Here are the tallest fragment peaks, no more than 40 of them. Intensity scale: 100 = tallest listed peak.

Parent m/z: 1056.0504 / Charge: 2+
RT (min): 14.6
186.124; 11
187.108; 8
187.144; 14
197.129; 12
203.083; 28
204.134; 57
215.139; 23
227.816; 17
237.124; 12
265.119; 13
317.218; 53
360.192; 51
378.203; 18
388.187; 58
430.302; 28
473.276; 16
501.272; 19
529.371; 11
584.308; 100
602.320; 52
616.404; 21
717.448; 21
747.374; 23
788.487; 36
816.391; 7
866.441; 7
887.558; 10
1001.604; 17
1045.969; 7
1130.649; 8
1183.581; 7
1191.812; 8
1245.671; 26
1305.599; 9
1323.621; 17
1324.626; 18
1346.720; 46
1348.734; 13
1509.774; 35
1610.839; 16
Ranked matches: {"(-17.03)-QLYLTYTDENVATSVILGK": 0.99}
Chemical formula: C96H151N21O32
Calculated monoisotopic mass: 2110.0834 Da
Precursor mass error: +1.3 ppm
Intensity explained: 91%
Bonds covered: 15 of 18
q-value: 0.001
Neutral mass: 2110.086 Da
Residues whose order the peaks leave open: Q1-Y3, G18-K19
Ions assigned: 204.134 = y2 +GK | 317.218 = y3 +L | 430.302 = y4 +I | 529.371 = y5 +V | 616.404 = y6 +S | 717.448 = y7 +T | 788.487 = y8 +A | 887.558 = y9 +V | 1001.604 = y10 +N | 1130.649 = y11 +E | 1245.671 = y12 +D | 1346.720 = y13 +T | 1509.774 = y14 +Y | 1610.839 = y15 +T | 388.187 = b3 +(-17.03)-QLY | 501.272 = b4 +L | 602.320 = b5 +T | 866.441 = b7 +YT | 1323.621 = b11 | 186.124 = y2-H2O | 187.108 = y2-NH3 | 584.308 = b5-H2O | 747.374 = b6-H2O | 1305.599 = b11-H2O | 197.129 = a2 | 360.192 = a3 | 473.276 = a4 | 187.144 = internal LT-CO | 215.139 = internal LT | 237.124 = internal TY-CO | 265.119 = internal TY | 378.203 = internal YLT | 1324.626 = b11 M+1

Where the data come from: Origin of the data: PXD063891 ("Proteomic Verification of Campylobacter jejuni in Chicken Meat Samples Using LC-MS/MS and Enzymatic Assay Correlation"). Sample origin: Campylobacter jejuni. Bacterial colonies isolated from retail chicken meat, screened with a chromogenic hippuricase assay for Campylobacter jejuni, were analysed by shotgun proteomics to verify species identity. Isolates with both positive and negative enzymatic results were included. Sample conditions: material: bacterial colonies isolated from retail chicken meat; medium: selective agar, microaerobic, 37 °C; extract: whole-cell lysate, in-gel trypsin digest. Proteins were subjected to digestion with trypsin. The peptides were measured on Orbitrap Exploris 240.